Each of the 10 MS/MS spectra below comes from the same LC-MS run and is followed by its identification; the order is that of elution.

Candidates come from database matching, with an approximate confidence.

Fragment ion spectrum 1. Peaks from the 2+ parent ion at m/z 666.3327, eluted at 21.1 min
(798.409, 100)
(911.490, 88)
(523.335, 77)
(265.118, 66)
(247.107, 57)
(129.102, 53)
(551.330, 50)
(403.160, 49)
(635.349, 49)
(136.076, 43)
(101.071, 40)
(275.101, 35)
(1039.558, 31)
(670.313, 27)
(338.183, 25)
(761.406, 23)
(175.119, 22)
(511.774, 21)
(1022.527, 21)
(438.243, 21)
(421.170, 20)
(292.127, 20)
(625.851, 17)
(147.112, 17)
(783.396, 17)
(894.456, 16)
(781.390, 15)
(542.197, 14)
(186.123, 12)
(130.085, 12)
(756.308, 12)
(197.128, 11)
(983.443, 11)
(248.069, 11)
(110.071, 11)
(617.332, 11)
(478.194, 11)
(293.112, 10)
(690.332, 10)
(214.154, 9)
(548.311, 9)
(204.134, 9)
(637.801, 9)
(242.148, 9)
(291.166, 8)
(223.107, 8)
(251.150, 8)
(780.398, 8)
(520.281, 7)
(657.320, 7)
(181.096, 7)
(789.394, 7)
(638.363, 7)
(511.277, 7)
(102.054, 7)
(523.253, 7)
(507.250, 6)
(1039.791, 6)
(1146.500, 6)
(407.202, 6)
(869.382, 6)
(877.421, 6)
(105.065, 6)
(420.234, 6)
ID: EYQLYSRTSGK (secure, 99%)
Precursor mass error: -0.7 ppm | Explained intensity: 61% | Backbone bonds with an ion: 8 of 10
Peak identities: 147.11 [y1 +K], 204.13 [y2 +G], 291.17 [y3 +S], 548.31 [y5 +RT], 635.35 [y6 +S], 798.41 [y7 +Y], 911.49 [y8 +L], 1039.56 [y9 +Q], 520.28 [y9++], 293.11 [b2 +EY], 421.17 [b3 +Q], 129.10 [y1-H2O], 130.09 [y1-NH3], 186.12 [y2-H2O], 617.33 [y6-H2O], 780.40 [y7-H2O], 781.39 [y7-NH3], 894.46 [y8-NH3], 1022.53 [y9-NH3], 511.28 [y9-H2O++], 511.77 [y9-NH3++], 275.10 [b2-H2O], 403.16 [b3-H2O], 102.05 [a1], 265.12 [a2], 657.32 [p-H2O++], 214.15 [internal QL-CO], 242.15 [internal QL], 292.13 [internal YQ], 407.20 [internal YSR], 101.07 [immonium Q], 136.08 [immonium Y]

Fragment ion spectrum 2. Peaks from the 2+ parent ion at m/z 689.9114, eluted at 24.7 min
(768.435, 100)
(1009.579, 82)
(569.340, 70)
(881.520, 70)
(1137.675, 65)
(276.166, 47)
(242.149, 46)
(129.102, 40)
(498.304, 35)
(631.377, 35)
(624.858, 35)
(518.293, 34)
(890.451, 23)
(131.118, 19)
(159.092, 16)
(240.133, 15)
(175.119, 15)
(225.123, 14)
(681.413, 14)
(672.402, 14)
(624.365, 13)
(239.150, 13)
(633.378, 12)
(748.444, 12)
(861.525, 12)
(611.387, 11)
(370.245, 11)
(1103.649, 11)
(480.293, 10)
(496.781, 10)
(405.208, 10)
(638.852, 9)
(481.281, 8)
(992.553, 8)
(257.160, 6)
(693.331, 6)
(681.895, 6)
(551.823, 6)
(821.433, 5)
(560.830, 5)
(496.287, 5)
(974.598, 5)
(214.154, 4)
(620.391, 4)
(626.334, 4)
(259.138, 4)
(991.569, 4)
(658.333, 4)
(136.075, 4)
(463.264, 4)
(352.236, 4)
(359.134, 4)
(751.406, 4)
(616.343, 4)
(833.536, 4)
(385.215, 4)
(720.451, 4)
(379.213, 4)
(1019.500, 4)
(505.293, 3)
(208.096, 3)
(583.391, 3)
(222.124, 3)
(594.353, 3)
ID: LQKQIHILETR (secure, 99%)
Precursor mass error: -0.7 ppm | Explained intensity: 76% | Backbone bonds with an ion: 9 of 10
Peak identities: 175.12 [y1 +R], 276.17 [y2 +T], 405.21 [y3 +E], 518.29 [y4 +L], 631.38 [y5 +I], 768.44 [y6 +H], 881.52 [y7 +I], 1009.58 [y8 +Q], 505.29 [y8++], 1137.68 [y9 +K], 569.34 [y9++], 242.15 [b2 +LQ], 370.25 [b3 +K], 498.30 [b4 +Q], 611.39 [b5 +I], 748.44 [b6 +H], 861.53 [b7 +I], 1103.65 [b9 +LE], 259.14 [y2-NH3], 751.41 [y6-NH3], 991.57 [y8-H2O], 992.55 [y8-NH3], 496.29 [y8-H2O++], 496.78 [y8-NH3++], 560.83 [y9-NH3++], 624.37 [y10-H2O++], 624.86 [y10-NH3++], 225.12 [b2-NH3], 352.24 [b3-H2O], 480.29 [b4-H2O], 481.28 [b4-NH3], 214.15 [a2], 583.39 [a5], 720.45 [a6], 833.54 [a7], 257.16 [internal QK]

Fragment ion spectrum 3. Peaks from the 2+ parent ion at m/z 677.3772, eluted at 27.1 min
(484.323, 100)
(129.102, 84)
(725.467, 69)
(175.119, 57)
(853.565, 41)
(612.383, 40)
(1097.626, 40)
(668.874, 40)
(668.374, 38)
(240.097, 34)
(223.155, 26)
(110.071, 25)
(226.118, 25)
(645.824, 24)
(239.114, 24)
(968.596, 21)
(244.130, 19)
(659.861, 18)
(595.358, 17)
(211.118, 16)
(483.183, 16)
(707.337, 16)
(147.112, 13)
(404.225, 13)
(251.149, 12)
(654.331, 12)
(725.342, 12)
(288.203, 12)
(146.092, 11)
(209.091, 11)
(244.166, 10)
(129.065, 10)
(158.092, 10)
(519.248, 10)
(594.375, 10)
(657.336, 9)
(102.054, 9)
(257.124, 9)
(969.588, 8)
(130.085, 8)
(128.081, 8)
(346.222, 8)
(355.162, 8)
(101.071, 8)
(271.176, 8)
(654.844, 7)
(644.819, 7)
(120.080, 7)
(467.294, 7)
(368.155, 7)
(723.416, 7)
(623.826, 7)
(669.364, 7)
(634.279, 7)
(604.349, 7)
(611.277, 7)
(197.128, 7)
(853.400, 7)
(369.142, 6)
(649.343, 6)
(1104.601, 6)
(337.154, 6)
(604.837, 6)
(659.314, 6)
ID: QQEDKLQPVLR (secure, 99%)
Precursor mass error: -1.0 ppm | Explained intensity: 61% | Backbone bonds with an ion: 8 of 10
Peak identities: 175.12 [y1 +R], 288.20 [y2 +L], 484.32 [y4 +PV], 612.38 [y5 +Q], 725.47 [y6 +L], 853.57 [y7 +K], 968.60 [y8 +D], 1097.63 [y9 +E], 257.12 [b2 +QQ], 158.09 [y1-NH3], 271.18 [y2-NH3], 467.29 [y4-NH3], 595.36 [y5-NH3], 604.35 [y10-H2O++], 604.84 [y10-NH3++], 239.11 [b2-H2O], 240.10 [b2-NH3], 368.16 [b3-H2O], 369.14 [b3-NH3], 483.18 [b4-H2O], 611.28 [b5-H2O], 725.34 [b6-NH3], 853.40 [b7-NH3], 101.07 [a1], 668.37 [p-H2O++], 197.13 [internal PV], 226.12 [internal QP], 244.13 [internal DK], 102.05 [immonium E], 668.87 [p-H2O++ iso1]

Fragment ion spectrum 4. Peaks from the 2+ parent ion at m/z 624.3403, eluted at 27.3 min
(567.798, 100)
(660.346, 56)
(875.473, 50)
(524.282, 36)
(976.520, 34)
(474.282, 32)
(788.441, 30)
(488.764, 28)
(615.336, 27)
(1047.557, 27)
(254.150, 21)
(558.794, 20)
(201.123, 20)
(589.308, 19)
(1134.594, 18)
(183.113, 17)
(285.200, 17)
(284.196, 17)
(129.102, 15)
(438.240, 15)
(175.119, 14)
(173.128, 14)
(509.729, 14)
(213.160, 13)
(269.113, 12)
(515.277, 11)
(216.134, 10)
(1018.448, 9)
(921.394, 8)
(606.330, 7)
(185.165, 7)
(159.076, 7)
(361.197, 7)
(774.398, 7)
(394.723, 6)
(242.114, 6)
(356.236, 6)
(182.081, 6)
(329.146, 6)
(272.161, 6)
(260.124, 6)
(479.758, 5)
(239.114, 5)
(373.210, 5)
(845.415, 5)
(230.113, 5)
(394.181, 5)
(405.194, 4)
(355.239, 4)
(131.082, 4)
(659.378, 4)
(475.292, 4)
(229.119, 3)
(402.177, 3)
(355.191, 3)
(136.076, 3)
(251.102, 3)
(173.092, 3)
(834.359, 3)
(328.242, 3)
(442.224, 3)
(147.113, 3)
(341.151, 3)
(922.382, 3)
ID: ISATSKADIWR (secure, 99%)
Precursor mass error: -0.8 ppm | Explained intensity: 77% | Backbone bonds with an ion: 10 of 10
Peak identities: 175.12 [y1 +R], 361.20 [y2 +W], 474.28 [y3 +I], 589.31 [y4 +D], 660.35 [y5 +A], 788.44 [y6 +K], 394.72 [y6++], 875.47 [y7 +S], 438.24 [y7++], 976.52 [y8 +T], 488.76 [y8++], 1047.56 [y9 +A], 524.28 [y9++], 1134.59 [y10 +S], 567.80 [y10++], 201.12 [b2 +IS], 272.16 [b3 +A], 373.21 [b4 +T], 659.38 [b7 +SKA], 774.40 [b8 +D], 479.76 [y8-H2O++], 515.28 [y9-H2O++], 558.79 [y10-H2O++], 183.11 [b2-H2O], 254.15 [b3-H2O], 173.13 [a2], 615.34 [p-H2O++], 131.08 [internal SA-CO], 159.08 [internal SA], 173.09 [internal AT], 216.13 [internal SK], 229.12 [internal DI], 242.11 [internal SAT-H2O], 260.12 [internal SAT]

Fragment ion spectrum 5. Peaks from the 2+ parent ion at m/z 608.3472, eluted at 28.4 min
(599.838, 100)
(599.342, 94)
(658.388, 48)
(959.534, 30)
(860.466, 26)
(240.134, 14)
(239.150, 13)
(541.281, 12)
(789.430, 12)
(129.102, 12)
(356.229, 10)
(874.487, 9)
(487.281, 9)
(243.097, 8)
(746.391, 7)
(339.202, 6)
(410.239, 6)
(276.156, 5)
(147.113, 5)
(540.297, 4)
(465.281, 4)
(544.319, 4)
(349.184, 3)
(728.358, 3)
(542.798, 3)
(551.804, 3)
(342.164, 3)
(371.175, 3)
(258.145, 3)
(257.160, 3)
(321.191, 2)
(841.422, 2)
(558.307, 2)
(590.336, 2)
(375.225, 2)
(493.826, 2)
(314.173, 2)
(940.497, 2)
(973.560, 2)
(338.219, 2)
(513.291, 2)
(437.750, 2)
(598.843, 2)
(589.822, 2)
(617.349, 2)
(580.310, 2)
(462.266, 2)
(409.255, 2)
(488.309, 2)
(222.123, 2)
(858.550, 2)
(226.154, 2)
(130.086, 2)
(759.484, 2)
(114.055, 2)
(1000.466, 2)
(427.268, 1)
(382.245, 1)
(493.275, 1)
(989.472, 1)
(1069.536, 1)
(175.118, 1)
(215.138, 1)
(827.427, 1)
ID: QKVAMPVISSR (secure, 99%)
Precursor mass error: -0.6 ppm | Explained intensity: 75% | Backbone bonds with an ion: 8 of 10
Peak identities: 175.12 [y1 +R], 349.18 [y3 +SS], 462.27 [y4 +I], 658.39 [y6 +PV], 789.43 [y7 +M], 860.47 [y8 +A], 959.53 [y9 +V], 544.32 [y10++ +K], 257.16 [b2 +QK], 356.23 [b3 +V], 427.27 [b4 +A], 558.31 [b5 +M], 239.15 [b2-H2O], 240.13 [b2-NH3], 338.22 [b3-H2O], 339.20 [b3-NH3], 409.26 [b4-H2O], 410.24 [b4-NH3], 540.30 [b5-H2O], 541.28 [b5-NH3], 599.34 [p-H2O++], 599.84 [p-NH3++]

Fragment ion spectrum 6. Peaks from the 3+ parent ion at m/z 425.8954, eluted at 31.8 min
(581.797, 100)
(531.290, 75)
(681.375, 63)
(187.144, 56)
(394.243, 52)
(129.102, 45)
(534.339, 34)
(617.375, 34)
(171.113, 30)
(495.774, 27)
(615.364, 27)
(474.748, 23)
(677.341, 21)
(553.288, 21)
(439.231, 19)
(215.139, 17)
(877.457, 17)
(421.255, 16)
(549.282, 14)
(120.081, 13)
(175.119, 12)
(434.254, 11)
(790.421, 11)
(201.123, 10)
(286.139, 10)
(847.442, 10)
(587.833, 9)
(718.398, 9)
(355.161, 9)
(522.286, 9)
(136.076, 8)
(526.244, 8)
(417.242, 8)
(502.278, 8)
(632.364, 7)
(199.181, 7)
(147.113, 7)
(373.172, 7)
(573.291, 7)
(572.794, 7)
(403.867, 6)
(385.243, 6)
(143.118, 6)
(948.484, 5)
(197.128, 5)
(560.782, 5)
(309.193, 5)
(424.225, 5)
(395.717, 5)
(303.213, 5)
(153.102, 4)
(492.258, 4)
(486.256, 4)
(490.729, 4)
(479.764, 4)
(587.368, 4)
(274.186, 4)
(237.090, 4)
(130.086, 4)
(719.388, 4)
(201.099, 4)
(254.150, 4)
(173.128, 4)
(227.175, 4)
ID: IGDLSLQDMRK (secure, 99%)
Precursor mass error: -0.7 ppm | Explained intensity: 39% | Backbone bonds with an ion: 10 of 10
Peak identities: 147.11 [y1 +K], 303.21 [y2 +R], 434.25 [y3 +M], 549.28 [y4 +D], 677.34 [y5 +Q], 790.42 [y6 +L], 395.72 [y6++], 877.46 [y7 +S], 439.23 [y7++], 495.77 [y8++ +L], 553.29 [y9++ +D], 581.80 [y10++ +G], 171.11 [b2 +IG], 286.14 [b3 +D], 486.26 [b5 +LS], 129.10 [y1-H2O], 130.09 [y1-NH3], 572.79 [y10-H2O++], 573.29 [y10-NH3++], 153.10 [b2-H2O], 143.12 [a2], 373.17 [internal GDLS]

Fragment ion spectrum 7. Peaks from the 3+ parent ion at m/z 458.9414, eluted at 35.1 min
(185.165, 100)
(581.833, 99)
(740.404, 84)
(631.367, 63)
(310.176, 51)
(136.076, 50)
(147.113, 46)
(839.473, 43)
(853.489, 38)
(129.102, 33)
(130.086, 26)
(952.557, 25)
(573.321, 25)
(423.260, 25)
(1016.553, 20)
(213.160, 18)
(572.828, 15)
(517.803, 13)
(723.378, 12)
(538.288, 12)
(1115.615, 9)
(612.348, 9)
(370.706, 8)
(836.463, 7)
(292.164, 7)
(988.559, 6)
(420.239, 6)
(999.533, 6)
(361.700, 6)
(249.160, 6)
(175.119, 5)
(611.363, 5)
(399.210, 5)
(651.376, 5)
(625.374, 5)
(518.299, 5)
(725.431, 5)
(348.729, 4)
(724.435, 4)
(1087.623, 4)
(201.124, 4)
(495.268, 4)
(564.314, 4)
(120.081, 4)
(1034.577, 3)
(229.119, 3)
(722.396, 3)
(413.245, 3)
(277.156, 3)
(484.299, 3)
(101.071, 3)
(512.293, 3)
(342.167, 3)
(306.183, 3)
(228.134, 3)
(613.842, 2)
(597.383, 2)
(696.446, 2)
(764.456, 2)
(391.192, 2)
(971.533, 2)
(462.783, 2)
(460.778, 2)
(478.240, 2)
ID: LVQNRLIDIYK (secure, 99%)
Precursor mass error: -0.5 ppm | Explained intensity: 67% | Backbone bonds with an ion: 10 of 10
Peak identities: 147.11 [y1 +K], 310.18 [y2 +Y], 423.26 [y3 +I], 538.29 [y4 +D], 651.38 [y5 +I], 764.46 [y6 +L], 460.78 [y7++ +R], 517.80 [y8++ +N], 581.83 [y9++ +Q], 631.37 [y10++ +V], 213.16 [b2 +LV], 611.36 [b5 +QNR], 306.18 [b5++], 952.56 [b8 +LID], 129.10 [y1-H2O], 130.09 [y1-NH3], 292.16 [y2-H2O], 572.83 [y9-H2O++], 573.32 [y9-NH3++], 185.17 [a2], 201.12 [internal ID-CO], 228.13 [internal VQ], 229.12 [internal ID], 249.16 [internal IY-CO], 277.16 [internal IY], 399.21 [internal QNR], 512.29 [internal QNRL], 101.07 [immonium Q], 136.08 [immonium Y]

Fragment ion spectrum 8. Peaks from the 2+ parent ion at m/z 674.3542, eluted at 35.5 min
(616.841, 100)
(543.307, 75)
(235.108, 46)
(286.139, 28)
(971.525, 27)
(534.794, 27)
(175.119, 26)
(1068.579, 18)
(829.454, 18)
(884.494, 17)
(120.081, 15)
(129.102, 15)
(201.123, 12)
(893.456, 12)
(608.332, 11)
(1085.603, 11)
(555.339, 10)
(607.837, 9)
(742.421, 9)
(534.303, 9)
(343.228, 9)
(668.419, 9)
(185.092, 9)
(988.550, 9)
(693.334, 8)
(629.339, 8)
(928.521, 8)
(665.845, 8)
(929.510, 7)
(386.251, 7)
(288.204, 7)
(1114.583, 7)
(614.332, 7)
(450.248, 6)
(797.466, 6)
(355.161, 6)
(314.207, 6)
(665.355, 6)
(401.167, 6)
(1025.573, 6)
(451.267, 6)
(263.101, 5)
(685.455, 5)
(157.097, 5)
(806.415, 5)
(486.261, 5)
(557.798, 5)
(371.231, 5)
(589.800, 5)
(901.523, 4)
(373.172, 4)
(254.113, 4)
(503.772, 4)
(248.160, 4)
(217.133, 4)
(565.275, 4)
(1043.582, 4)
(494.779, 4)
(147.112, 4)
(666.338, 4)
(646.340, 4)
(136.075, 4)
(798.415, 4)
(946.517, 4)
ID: DFPSSEIQRLR (secure, 99%)
Precursor mass error: -0.3 ppm | Explained intensity: 68% | Backbone bonds with an ion: 7 of 10
Peak identities: 175.12 [y1 +R], 288.20 [y2 +L], 685.46 [y5 +IQR], 343.23 [y5++], 901.52 [y7 +SE], 451.27 [y7++], 988.55 [y8 +S], 494.78 [y8++], 1085.60 [y9 +P], 543.31 [y9++], 616.84 [y10++ +F], 263.10 [b2 +DF], 555.34 [y4-NH3], 668.42 [y5-NH3], 797.47 [y6-NH3], 884.49 [y7-NH3], 971.53 [y8-NH3], 486.26 [y8-NH3++], 1068.58 [y9-NH3], 534.30 [y9-H2O++], 534.79 [y9-NH3++], 607.84 [y10-H2O++], 608.33 [y10-NH3++], 235.11 [a2], 665.36 [p-H2O++], 665.85 [p-NH3++], 157.10 [internal PS-CO], 185.09 [internal PS], 401.17 [internal PSSE], 120.08 [immonium F]

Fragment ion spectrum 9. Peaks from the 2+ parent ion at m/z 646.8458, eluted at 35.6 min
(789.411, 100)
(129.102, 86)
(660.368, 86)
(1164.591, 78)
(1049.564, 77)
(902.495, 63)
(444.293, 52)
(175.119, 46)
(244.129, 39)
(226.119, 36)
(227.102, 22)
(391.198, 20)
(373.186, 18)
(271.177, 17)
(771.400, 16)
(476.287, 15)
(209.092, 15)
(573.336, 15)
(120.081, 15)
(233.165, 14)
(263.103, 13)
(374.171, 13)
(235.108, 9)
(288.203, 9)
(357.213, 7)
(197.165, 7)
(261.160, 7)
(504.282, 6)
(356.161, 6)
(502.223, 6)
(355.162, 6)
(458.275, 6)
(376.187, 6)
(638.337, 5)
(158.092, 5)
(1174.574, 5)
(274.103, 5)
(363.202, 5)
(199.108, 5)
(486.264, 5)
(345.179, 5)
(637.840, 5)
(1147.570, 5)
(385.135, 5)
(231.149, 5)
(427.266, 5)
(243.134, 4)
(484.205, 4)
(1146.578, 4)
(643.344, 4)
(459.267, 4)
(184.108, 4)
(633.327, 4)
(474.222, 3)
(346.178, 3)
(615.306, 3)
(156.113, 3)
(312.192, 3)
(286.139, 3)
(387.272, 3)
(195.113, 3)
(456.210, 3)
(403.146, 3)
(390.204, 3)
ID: KDFLESEGVLR (secure, 99%)
Precursor mass error: -0.1 ppm | Explained intensity: 81% | Backbone bonds with an ion: 10 of 10
Peak identities: 175.12 [y1 +R], 288.20 [y2 +L], 387.27 [y3 +V], 444.29 [y4 +G], 573.34 [y5 +E], 660.37 [y6 +S], 789.41 [y7 +E], 902.50 [y8 +L], 1049.56 [y9 +F], 1164.59 [y10 +D], 244.13 [b2 +KD], 391.20 [b3 +F], 504.28 [b4 +L], 633.33 [b5 +E], 158.09 [y1-NH3], 271.18 [y2-NH3], 427.27 [y4-NH3], 643.34 [y6-NH3], 771.40 [y7-H2O], 1146.58 [y10-H2O], 1147.57 [y10-NH3], 226.12 [b2-H2O], 227.10 [b2-NH3], 373.19 [b3-H2O], 374.17 [b3-NH3], 363.20 [a3], 476.29 [a4], 637.84 [p-H2O++], 638.34 [p-NH3++], 233.17 [internal FL-CO], 235.11 [internal DF-CO], 243.13 [internal LE], 261.16 [internal FL], 263.10 [internal DF], 274.10 [internal SEG], 286.14 [internal EGV], 376.19 [internal DFL], 390.20 [internal FLE], 403.15 [internal ESEG], 120.08 [immonium F]

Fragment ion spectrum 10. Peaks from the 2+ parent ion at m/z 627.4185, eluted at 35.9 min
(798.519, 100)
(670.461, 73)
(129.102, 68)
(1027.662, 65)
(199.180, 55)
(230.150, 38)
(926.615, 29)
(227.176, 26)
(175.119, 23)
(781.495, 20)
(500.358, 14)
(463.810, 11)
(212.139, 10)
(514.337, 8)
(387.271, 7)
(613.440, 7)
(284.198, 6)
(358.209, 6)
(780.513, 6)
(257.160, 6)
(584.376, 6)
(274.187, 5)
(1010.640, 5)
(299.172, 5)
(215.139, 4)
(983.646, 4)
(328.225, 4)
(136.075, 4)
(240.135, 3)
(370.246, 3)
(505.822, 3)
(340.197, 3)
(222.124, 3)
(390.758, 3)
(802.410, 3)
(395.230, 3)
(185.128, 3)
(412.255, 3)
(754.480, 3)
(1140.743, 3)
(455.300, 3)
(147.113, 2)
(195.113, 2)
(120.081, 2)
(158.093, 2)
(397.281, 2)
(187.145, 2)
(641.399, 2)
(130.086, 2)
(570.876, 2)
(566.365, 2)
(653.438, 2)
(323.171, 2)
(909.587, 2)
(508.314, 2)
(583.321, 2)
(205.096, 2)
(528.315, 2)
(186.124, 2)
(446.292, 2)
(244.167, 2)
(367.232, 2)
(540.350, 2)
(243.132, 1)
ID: LITKQGILLVR (secure, 99%)
Precursor mass error: -0.5 ppm | Explained intensity: 82% | Backbone bonds with an ion: 10 of 10
Peak identities: 175.12 [y1 +R], 274.19 [y2 +V], 387.27 [y3 +L], 500.36 [y4 +L], 613.44 [y5 +I], 670.46 [y6 +G], 798.52 [y7 +Q], 926.62 [y8 +K], 463.81 [y8++], 1027.66 [y9 +T], 514.34 [y9++], 1140.74 [y10 +I], 570.88 [y10++], 227.18 [b2 +LI], 328.23 [b3 +T], 584.38 [b5 +KQ], 641.40 [b6 +G], 754.48 [b7 +I], 158.09 [y1-NH3], 257.16 [y2-NH3], 370.25 [y3-NH3], 653.44 [y6-NH3], 781.50 [y7-NH3], 909.59 [y8-NH3], 455.30 [y8-NH3++], 1010.64 [y9-NH3], 505.82 [y9-NH3++], 566.37 [b5-H2O], 199.18 [a2], 187.15 [internal IT-CO], 212.14 [internal TK-H2O], 215.14 [internal IT], 230.15 [internal TK], 284.20 [internal GIL], 299.17 [internal QGI], 340.20 [internal TKQ-H2O], 358.21 [internal TKQ], 397.28 [internal GILL], 412.26 [internal QGIL]

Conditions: The sample: run type: standard. Fragmentation type: HCD. Sample: chemically synthesised peptides.